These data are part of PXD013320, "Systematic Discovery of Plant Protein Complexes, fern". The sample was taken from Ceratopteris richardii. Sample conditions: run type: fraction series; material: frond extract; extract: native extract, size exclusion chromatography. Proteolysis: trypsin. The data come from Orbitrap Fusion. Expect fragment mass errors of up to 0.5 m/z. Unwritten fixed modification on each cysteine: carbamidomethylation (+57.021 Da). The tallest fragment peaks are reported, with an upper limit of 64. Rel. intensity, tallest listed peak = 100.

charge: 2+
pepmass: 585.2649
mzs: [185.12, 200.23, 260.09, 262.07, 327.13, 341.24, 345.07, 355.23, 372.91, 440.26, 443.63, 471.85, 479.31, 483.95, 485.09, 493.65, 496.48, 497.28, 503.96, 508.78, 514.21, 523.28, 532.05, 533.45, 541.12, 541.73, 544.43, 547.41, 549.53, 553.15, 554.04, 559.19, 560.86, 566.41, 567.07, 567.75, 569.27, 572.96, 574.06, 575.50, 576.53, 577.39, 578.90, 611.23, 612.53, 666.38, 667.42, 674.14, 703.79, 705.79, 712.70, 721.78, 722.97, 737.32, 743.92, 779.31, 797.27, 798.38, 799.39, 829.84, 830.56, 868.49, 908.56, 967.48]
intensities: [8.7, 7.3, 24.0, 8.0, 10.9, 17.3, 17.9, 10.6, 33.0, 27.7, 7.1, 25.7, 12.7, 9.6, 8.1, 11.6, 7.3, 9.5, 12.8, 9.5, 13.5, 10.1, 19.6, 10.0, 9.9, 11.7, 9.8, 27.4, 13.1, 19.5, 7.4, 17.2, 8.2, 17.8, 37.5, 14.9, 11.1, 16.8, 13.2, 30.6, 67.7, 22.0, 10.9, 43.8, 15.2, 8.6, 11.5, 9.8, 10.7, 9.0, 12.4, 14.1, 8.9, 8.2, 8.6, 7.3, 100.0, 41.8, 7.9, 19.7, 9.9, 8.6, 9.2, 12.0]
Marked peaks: 262.07: y2; 611.23: y5; 797.27: y6; 967.48: y8; 541.73: y9 2+; 260.09: b3; 559.19: b5; 674.14: b6; 779.31: y6-H2O; 345.07: a4; 576.53: precursor-H2O 2+; 798.38: y6 isotope
Top hit: SDGLWDAYSR
Reliability: almost certain
Modifications: none; Molecular formula: C51H72N14O18; Calculated monoisotopic mass: 1168.5149 Da; Error: +0.3 ppm; Matched intensity: 34%; Order not shown by the fragments: A7-Y8, S9-R10